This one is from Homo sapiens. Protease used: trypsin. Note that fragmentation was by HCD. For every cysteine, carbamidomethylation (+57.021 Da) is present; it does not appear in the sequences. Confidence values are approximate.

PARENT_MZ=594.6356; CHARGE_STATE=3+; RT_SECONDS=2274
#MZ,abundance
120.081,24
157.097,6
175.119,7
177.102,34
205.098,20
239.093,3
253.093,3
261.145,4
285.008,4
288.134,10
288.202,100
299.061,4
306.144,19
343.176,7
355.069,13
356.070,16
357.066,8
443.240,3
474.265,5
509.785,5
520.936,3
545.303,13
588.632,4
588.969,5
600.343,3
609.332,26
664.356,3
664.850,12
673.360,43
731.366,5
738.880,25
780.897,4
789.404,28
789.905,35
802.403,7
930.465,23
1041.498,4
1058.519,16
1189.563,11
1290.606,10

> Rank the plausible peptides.
GFTMQQAASLRTSDLR
How sure: very strong

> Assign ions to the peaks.
| m/z | ion |
|---|---|
| 175.12 | y1 |
| 288.20 | y2 |
| 474.27 | y8++ |
| 509.79 | y9++ |
| 545.30 | y10++ |
| 609.33 | y11++ |
| 673.36 | y12++ |
| 738.88 | y13++ |
| 789.40 | y14++ |
| 205.10 | b2 |
| 306.14 | b3 |
| 664.36 | y12-H2O++ |
| 664.85 | y12-NH3++ |
| 780.90 | y14-NH3++ |
| 288.13 | b3-H2O |
| 177.10 | a2 |
| 588.63 | parent-H2O+++ |
| 120.08 | imm(F) |
| 588.97 | parent-H2O+++ iso1 |
| 789.91 | y14++ iso1 |

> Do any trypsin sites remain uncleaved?
1, namely after R11.

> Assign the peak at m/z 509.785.
Ion: y9++. m/z: 509.785. Corresponds to the last 9 residues (ASLRTSDLR), charge 2+.

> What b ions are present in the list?
b2 and b3.

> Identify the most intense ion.
m/z 288.202, ion y2, the last 2 residues (LR), charge 1+.